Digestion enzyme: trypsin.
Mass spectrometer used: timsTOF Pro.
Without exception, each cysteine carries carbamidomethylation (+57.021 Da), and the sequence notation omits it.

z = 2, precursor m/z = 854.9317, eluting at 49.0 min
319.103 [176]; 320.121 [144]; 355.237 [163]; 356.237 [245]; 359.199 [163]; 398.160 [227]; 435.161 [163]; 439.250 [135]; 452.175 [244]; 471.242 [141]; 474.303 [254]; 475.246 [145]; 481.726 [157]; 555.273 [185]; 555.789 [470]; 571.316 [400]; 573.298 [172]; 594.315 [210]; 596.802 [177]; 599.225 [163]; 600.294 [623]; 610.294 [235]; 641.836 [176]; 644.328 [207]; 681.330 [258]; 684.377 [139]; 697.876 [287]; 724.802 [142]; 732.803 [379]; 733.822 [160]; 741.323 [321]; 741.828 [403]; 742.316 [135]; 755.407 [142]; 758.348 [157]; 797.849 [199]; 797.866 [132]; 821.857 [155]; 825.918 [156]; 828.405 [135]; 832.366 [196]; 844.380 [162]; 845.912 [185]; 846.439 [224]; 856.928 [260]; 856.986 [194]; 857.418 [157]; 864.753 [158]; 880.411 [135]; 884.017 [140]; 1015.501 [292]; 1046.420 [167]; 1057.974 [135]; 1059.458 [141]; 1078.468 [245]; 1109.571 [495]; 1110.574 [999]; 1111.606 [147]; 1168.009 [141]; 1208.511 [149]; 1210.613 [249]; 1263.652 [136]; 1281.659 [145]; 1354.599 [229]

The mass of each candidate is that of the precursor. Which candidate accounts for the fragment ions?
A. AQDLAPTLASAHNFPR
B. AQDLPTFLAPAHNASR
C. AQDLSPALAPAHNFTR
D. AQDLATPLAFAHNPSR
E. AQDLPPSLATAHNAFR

D, which is AQDLATPLAFAHNPSR. Tally of matched b and y ions: 5 for A, 3 for B, 3 for C, 9 for D and 4 for E.

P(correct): 99%
Peak labels:
y3: 359.199
y5: 610.294
y6: 681.330
y7: 828.405
y10: 1109.571
y11: 1210.613
y12: 1281.659
y13^2: 697.876
b6: 600.294
y11-H2O^2: 596.802
y12-H2O: 1263.652
p-H2O^2: 845.912
p-NH3^2: 846.439